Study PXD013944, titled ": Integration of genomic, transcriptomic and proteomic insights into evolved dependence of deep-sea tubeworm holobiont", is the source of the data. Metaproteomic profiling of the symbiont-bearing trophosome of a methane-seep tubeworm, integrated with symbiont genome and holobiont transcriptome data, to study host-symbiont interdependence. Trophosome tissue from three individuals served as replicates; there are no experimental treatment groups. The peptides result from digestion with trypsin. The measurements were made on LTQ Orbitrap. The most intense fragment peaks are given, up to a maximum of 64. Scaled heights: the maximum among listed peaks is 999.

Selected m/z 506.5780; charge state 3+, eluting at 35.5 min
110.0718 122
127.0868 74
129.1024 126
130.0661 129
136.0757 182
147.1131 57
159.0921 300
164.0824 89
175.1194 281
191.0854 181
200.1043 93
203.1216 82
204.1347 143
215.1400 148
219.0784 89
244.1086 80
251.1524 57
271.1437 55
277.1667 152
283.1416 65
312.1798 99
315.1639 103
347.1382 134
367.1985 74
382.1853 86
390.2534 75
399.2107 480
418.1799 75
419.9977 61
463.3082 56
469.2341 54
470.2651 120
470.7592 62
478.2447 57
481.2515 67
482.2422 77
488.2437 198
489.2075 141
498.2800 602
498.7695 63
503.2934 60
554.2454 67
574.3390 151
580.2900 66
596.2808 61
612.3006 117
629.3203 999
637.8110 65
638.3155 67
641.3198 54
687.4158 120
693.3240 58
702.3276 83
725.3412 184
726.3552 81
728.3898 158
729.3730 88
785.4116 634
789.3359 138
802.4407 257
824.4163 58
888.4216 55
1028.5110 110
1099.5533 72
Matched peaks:
m/z 110.0718: imm H
m/z 159.0921: imm W
m/z 175.1194: y1
m/z 191.0854: a2
m/z 200.1043: int. AQ
m/z 219.0784: b2
m/z 244.1086: int. GW
m/z 283.1416: b3-CH4SO
m/z 312.1798: y2
m/z 315.1639: y5^2
m/z 347.1382: b3
m/z 382.1853: y3-NH3
m/z 399.2107: y3
m/z 418.1799: b4
m/z 481.2515: y4-NH3
m/z 498.2800: y4
m/z 629.3203: y5
m/z 725.3412: b8-CH4SO
m/z 728.3898: y6
m/z 785.4116: y7
m/z 789.3359: b8
m/z 1028.5110: y9
m/z 1099.5533: y10
Plausible peptides:
* M[Oxidation]AQAAGWGVMVSHR picked at isotope +1 | 99%
Calculated mass: 1515.7075 Da; Backbone bonds with an ion: 11 of 13; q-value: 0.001; Neutral mass: 1516.712 Da (M+1 peak)